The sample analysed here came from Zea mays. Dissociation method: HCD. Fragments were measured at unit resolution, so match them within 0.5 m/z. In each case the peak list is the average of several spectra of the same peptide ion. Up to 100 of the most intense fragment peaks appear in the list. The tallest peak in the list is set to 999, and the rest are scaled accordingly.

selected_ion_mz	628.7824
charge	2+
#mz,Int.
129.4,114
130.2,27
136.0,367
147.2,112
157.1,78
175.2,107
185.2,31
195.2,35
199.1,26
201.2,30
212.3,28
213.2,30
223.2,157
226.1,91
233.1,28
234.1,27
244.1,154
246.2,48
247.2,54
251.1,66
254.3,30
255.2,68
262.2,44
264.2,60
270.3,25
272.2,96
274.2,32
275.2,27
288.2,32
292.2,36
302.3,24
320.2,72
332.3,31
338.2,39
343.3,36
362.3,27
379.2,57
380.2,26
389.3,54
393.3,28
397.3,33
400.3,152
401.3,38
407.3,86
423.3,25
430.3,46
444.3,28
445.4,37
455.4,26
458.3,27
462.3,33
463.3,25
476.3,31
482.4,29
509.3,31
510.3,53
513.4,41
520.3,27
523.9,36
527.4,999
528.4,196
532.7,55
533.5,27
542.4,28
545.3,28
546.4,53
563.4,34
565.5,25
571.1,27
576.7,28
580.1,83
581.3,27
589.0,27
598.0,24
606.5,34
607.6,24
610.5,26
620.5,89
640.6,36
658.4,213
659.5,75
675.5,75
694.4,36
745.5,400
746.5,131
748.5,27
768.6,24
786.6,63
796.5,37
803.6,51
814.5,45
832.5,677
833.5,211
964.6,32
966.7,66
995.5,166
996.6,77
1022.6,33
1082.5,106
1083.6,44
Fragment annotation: 527.4: y5, 832.5: y8, 745.5: y7, 136.0: imm(Y), 658.4: y6, 833.5: y8 13C, 528.4: y5 13C, 995.5: y9, 244.1: b3-H2O, 746.5: y7 13C, 147.2: a2, 175.2: b2 or y1, 1082.5: y10 or b11, 272.2: y2, 407.3: b4-H2O, 996.6: y9 13C, 659.5: y6 13C, 510.3: y5-NH3, 430.3: y4, 814.5: y8-H2O, 262.2: b3, 343.3: y3, 397.3: a4, 254.3: y2-H2O, 581.3: b6-H2O
Ranking:
1. SSSYSSMPSAPR, 0.99
Chemical formula: C51H81N15O20S | Explained intensity: 58% | Stretches of unproven order: P11-R12